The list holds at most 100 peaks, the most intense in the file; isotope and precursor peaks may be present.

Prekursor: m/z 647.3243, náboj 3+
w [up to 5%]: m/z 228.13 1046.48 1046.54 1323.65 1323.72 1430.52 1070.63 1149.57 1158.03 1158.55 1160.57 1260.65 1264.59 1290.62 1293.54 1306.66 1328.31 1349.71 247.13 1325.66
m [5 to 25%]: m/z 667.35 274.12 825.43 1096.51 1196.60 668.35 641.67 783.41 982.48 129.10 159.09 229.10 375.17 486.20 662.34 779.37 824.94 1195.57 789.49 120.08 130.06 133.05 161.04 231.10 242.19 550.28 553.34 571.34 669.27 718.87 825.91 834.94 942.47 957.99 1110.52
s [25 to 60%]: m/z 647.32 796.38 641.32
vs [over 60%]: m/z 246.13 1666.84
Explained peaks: 667.35 = y6, 796.38 = y7, 982.48 = y8, 1096.51 = y9, 1195.57 = y10, 1323.65 = y11, 662.34 = y11++, 718.87 = y12++, 783.41 = y13++, 1666.84 = y14, 274.12 = b2, 375.17 = b3, 1306.66 = y11-NH3, 825.43 = y14-NH3++, 486.20 = b4-H2O, 246.13 = a2, 641.32 = parent-H2O+++, 647.32 = parent+++, 242.19 = internal LK, 159.09 = W immonium
Peptide: C(cam)ITELKVNWESATNFK (99%)
Modifications: carbamidomethylation on C1
Explained intensity: 62%
Bond coverage: 9 of 15
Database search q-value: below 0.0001
Stretches of unproven order: C1-I2, S11-K16

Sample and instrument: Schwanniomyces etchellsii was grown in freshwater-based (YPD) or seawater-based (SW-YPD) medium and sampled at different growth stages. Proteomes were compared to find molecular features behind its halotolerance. Sample details: organism: Schwanniomyces etchellsii; strain: CECT 11406; material: yeast cells. Proteolysis was carried out with trypsin. Data acquired on TripleTOF 6600+.